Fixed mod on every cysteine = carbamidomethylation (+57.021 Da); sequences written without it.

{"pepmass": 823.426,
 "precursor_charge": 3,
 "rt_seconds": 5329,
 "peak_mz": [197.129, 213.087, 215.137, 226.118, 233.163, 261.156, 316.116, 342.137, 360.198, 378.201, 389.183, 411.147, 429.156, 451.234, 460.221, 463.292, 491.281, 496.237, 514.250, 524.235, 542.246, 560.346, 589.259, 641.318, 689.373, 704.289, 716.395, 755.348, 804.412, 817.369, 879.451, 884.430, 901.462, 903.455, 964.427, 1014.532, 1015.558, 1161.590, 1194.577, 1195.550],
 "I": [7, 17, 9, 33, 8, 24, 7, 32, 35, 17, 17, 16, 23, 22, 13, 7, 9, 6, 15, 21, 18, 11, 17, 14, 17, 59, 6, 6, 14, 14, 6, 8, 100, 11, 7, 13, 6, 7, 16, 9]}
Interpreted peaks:
* 261.156 = y2
* 560.346 = y5
* 689.373 = y6
* 804.412 = y7
* 901.462 = y8
* 451.234 = y8^2
* 1014.532 = y9
* 215.137 = b2
* 378.201 = b3
* 491.281 = b4
* 716.395 = b6
* 879.451 = b7
* 1194.577 = b10
* 884.430 = y8-NH3
* 197.129 = b2-H2O
* 360.198 = b3-H2O
* 463.292 = a4
* 213.087 = int. PD
* 226.118 = int. PQ
* 316.116 = int. AED
* 389.183 = int. PQY
* 460.221 = int. PQYA
* 542.246 = int. PDESI
* 589.259 = int. PQYAE
* 704.289 = int. PQYAED
Peptide call: ITYLPQYAEDLFIPDESIVNK [almost certain, 99%]
Mods: none
Formula: C115H174N24O36
Backbone bonds with an ion: 12 of 20
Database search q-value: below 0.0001
Protein match: Capsular polysaccharide biosynthesis protein Cps4F (cps4F, A0A0H2UNL7)
Protein positions: 198-218
Observed mass: 2467.256 Da
Order taken from the database: I1-T2, P5-Q6, A8-D10, L11-F12, S17-V19, N20-K21

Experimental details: Sample: Streptococcus pneumoniae TIGR4. Enzyme used for proteolysis: trypsin. Spectra from Q Exactive HF.